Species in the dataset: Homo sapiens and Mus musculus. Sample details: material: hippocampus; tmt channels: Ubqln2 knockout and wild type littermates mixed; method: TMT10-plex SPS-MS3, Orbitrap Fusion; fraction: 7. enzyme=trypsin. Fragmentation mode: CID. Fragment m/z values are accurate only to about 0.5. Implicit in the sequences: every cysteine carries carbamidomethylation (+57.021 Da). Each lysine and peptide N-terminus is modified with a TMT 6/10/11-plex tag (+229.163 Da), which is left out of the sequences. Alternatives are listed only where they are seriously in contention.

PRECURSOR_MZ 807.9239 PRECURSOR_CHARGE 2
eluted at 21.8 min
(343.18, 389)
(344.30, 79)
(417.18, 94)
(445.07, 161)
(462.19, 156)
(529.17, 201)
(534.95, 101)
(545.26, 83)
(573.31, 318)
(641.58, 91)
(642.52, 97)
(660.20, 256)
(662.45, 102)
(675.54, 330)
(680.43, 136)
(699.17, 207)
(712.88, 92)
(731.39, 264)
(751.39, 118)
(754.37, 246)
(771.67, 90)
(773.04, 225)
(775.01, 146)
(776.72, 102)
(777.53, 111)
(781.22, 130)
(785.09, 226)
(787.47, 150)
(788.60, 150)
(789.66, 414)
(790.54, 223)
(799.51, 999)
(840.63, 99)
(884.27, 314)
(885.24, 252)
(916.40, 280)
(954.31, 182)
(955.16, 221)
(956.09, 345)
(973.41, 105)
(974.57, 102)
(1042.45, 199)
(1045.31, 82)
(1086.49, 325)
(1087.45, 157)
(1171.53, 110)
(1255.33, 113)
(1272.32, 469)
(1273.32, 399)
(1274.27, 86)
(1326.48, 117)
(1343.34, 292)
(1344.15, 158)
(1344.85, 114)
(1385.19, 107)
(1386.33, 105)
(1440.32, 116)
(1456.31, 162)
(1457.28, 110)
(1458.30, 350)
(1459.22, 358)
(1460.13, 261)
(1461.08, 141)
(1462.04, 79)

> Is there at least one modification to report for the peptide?
None.

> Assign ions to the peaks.
343.18 y3+ +APR | 529.17 y5+ +GE | 699.17 y7+ +GL | 884.27 y9+ +GQ | 1042.45 y11+ +SA | 445.07 b2+ +SQ | 573.31 b3+ +Q | 660.20 b4+ +S | 731.39 b5+ +A | 916.40 b7+ +GQ | 973.41 b8+ +G | 1086.49 b9+ +L | 1272.32 b11+ +GE | 1326.48 b12-NH3+ | 417.18 a2+ | 545.26 a3+ | 1087.45 b9+ M+1 | 1273.32 b11+ M+1

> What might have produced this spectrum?
SQQSAGQGLGEAPR
Estimated confidence: firm, 99%